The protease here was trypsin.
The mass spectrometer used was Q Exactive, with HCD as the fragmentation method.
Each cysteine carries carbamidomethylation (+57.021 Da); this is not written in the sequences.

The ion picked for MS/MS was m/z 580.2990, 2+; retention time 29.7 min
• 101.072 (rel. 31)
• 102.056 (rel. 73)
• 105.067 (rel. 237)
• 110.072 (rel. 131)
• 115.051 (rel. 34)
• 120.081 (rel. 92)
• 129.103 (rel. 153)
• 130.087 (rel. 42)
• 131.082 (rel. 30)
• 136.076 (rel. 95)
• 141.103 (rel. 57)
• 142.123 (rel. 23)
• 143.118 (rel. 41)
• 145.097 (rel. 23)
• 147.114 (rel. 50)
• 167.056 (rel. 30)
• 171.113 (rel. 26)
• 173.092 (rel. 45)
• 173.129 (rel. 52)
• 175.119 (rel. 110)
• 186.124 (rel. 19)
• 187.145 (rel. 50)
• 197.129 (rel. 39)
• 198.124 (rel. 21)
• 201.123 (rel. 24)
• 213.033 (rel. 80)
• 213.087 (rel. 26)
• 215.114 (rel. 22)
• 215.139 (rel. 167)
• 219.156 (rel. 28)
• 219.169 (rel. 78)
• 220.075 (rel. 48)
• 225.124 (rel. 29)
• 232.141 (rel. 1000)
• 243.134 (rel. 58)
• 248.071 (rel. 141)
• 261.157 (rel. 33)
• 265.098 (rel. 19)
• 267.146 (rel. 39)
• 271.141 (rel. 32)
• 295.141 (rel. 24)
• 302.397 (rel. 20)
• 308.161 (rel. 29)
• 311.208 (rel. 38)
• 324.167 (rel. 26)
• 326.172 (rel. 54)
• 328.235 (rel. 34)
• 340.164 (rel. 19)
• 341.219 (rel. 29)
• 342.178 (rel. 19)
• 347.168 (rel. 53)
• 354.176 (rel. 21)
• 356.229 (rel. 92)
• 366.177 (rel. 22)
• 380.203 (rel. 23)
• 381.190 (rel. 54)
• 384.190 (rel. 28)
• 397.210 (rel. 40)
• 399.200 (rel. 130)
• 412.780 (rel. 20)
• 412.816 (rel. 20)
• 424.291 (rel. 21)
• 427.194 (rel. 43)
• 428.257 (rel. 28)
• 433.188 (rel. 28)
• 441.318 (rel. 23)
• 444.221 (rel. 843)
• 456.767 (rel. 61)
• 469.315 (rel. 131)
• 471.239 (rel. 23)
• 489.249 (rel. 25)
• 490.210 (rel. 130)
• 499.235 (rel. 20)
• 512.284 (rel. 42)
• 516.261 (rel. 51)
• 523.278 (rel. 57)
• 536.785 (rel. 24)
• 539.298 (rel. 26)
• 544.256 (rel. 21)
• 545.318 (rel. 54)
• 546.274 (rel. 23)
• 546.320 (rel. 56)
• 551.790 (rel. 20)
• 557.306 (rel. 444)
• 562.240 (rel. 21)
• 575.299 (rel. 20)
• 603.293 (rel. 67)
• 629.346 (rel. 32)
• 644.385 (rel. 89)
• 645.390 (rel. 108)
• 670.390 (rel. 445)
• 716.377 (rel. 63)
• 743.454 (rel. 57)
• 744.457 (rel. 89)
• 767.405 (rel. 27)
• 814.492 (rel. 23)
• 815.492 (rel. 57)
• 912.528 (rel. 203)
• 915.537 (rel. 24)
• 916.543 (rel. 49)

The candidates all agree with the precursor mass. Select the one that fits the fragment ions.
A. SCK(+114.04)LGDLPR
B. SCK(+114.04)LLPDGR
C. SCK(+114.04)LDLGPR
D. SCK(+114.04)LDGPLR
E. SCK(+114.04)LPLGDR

Option B. Per candidate, the matched b and y ions number 9 for A, 13 for B, 9 for C, 9 for D and 10 for E.

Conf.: 99%
Assignments: 175.119 is y1 | 213.087 is internal PD | 215.114 is y2-NH3 | 220.075 is a2 | 232.141 is y2 | 248.071 is b2 | 326.172 is internal LPD | 328.235 is internal K(+114.04)L-CO | 347.168 is y3 | 356.229 is internal K(+114.04)L | 427.194 is y4-NH3 | 444.221 is y4 | 456.767 is y7++ | 469.315 is internal K(+114.04)LL | 490.210 is b3 | 516.261 is internal CK(+114.04)L | 536.785 is y8++ | 539.298 is y5-H2O | 557.306 is y5 | 575.299 is a4 | 603.293 is b4 | 629.346 is internal CK(+114.04)LL | 670.390 is y6 | 716.377 is b5 | 912.528 is y7